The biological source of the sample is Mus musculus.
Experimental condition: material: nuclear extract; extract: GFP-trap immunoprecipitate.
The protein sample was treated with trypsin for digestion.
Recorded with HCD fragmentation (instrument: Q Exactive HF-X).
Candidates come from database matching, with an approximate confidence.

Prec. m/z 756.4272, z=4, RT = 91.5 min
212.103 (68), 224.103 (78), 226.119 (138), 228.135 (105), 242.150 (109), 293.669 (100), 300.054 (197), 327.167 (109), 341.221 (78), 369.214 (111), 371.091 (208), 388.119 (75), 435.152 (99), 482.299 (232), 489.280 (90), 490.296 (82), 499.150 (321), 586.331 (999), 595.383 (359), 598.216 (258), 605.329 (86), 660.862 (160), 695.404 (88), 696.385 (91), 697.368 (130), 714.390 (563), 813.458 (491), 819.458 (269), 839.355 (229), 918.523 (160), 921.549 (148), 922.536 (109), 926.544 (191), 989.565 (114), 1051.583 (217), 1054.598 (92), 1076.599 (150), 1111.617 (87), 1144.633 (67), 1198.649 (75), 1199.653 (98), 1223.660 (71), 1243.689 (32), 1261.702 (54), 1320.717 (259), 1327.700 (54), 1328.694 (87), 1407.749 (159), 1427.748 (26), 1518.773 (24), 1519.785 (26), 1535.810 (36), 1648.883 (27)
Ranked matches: {"LPSALLPQTPGSVLLQSPFSAVTLDQSKK": "99%"}
Molecular formula: C137H228N34O42
Monoisotopic mass: 3021.6750 Da
Precursor error: +1.5 ppm
Matched intensity: 36%
Bonds covered: 15 of 28
Neutral mass: 3021.680 Da
Stretches of unproven order: L1-A4, P7-T9, P10-L14, T23-L24, Q26-K29
Annotation: [(327.167, "PQT internal"), (341.221, "a_4"), (369.214, "b_4"), (482.299, "b_5"), (490.296, "y_4"), (595.383, "b_6"), (605.329, "y_5"), (660.862, "y_12++"), (819.458, "y_7"), (918.523, "y_8"), (921.549, "b_9"), (989.565, "y_9"), (1051.583, "y_20++"), (1076.599, "y_10"), (1144.633, "b_12-H2O"), (1223.660, "y_11"), (1320.717, "y_12"), (1407.749, "y_13"), (1518.773, "y_14-NH3"), (1519.785, "y_14-NH3 13C"), (1535.810, "y_14"), (1648.883, "y_15")]